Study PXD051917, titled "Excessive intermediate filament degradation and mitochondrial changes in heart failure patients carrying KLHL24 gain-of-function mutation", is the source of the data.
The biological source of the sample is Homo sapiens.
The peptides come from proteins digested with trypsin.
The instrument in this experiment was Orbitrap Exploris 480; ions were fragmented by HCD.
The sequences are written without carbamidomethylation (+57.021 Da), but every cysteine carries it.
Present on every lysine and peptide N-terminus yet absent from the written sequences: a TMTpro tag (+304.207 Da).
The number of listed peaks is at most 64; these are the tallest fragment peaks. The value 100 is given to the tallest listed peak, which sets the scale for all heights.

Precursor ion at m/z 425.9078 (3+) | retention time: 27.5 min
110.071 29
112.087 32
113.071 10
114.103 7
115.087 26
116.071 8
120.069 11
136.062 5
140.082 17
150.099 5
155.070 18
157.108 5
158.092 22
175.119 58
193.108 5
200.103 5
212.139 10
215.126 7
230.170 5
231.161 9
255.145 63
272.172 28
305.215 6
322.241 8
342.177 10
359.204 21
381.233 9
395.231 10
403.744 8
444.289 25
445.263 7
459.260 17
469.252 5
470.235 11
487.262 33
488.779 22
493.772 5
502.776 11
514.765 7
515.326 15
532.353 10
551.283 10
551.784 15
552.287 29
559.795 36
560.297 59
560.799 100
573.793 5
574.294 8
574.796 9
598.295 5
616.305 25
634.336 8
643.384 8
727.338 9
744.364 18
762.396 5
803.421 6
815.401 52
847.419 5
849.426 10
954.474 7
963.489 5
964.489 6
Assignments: y1 +R (175.119), y2 +P (272.172), y3 +S (359.204), y4 +Q (487.262), y5 +E (616.305), y6 +Q (744.364), y7 +A (815.401), b1++ +R (231.161), b2 +A (532.353), b4++ +QE (395.231), b5++ +Q (459.260), b6++ +S (502.776), y1-H2O (157.108), y1-NH3 (158.092), y2-NH3 (255.145), y3-NH3 (342.177), y4-H2O (469.252), y4-NH3 (470.235), y5-H2O (598.295), y6-NH3 (727.338), b2-NH3 (515.326), b3-NH3 (643.384), b6-H2O++ (493.772), internal-AQ (200.103), imm(R-NH3) (112.087), intact tag (305.215)
Likeliest peptide: RAQEQSPR
Probability: 99%
Modifications: only the fixed ones
Molecular formula: C46[13C]7H91N17[15N]2O17
Calculated monoisotopic mass: 1274.7016 Da
Matched intensity: 46%
Protein: Cytokine-like nuclear factor N-PAC (GLYR1, Q49A26)
Neutral mass: 1274.702 Da
Order taken from the database: none